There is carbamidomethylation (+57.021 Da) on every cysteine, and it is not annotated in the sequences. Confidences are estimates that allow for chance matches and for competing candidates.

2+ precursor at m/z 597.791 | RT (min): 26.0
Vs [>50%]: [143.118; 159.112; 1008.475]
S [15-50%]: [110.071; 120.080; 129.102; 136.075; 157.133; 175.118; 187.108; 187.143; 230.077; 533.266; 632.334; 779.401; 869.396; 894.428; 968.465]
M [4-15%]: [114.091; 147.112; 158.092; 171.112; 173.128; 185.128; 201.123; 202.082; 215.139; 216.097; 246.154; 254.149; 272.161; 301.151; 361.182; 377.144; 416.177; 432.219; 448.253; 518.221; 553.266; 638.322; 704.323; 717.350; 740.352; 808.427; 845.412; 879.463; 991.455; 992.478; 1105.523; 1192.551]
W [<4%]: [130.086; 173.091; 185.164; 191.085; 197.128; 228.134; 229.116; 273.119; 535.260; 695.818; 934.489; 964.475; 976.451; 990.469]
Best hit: SVNDFVTAADR (99%)
Modified residues: none
Formula: C50H79N15O19
Matched intensity: 54%
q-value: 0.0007
Precursor neutral mass: 1193.567 Da
Peak labels:
  175.118 y1
  361.182 y3
  432.219 y4
  533.266 y5
  632.334 y6
  779.401 y7
  894.428 y8
  1008.475 y9
  187.108 b2
  301.151 b3
  416.177 b4
  158.092 y1-17
  273.119 y2-17
  990.469 y9-18
  159.112 a2
  173.091 int(TA)
  173.128 int(VT-28)
  201.123 int(VT)
  202.082 int(ND-28)
  230.077 int(ND)
  377.144 int(NDF)
  120.080 imm F
Looks chimeric with: GITINTSHVEYETATR [z=3] - b2 171.112, b3 272.161, y4 448.253, y6 740.352, y7 869.396, y8 968.465, y9 1105.523, y10 1192.551

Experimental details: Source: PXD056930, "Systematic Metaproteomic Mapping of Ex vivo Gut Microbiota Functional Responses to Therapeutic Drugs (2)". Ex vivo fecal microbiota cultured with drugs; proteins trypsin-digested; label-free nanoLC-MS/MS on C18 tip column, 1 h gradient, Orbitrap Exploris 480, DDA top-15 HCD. Sample conditions: organism: human gut metagenome; material: feces (ex vivo cultured gut microbiota). The proteins underwent trypsin digestion. Acquired on Orbitrap Exploris 480 with HCD.